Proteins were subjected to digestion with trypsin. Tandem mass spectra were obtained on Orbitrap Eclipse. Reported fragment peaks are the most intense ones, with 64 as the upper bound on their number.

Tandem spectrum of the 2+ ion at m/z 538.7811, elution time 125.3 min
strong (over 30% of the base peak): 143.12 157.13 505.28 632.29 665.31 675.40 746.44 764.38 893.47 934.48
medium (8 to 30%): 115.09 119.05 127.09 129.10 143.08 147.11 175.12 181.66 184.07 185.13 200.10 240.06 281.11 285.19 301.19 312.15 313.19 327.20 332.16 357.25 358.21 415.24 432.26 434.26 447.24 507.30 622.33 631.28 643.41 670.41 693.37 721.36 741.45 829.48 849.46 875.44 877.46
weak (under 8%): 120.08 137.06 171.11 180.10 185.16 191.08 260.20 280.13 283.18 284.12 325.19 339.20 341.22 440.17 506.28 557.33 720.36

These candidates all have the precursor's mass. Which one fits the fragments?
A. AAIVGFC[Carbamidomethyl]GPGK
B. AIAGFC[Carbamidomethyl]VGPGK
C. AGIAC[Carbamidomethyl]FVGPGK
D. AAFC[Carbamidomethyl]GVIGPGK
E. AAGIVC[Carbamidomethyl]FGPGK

It's E: AAGIVC[Carbamidomethyl]FGPGK. Matched fragment ions of the b and y series: 6 for A, 6 for B, 5 for C, 5 for D and 11 for E.

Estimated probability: 99%
Fragment assignments: 147.11 [y1], 301.19 [y3], 358.21 [y4], 505.28 [y5], 665.31 [y6], 764.38 [y7], 877.46 [y8], 934.48 [y9], 143.08 [b2], 200.10 [b3], 313.19 [b4], 129.10 [y1-H2O], 283.18 [y3-H2O], 115.09 [a2], 285.19 [a4], 341.22 [internal AGIV], 120.08 [imm F]
Further peaks fit a co-eluting peptide: ALM[Oxidation]AGLASSLK [z=2] - 185.13 [b2], 260.20 [y2], 332.16 [b3], 434.26 [y4], 675.40 [y7], 746.44 [y8], 893.47 [y9]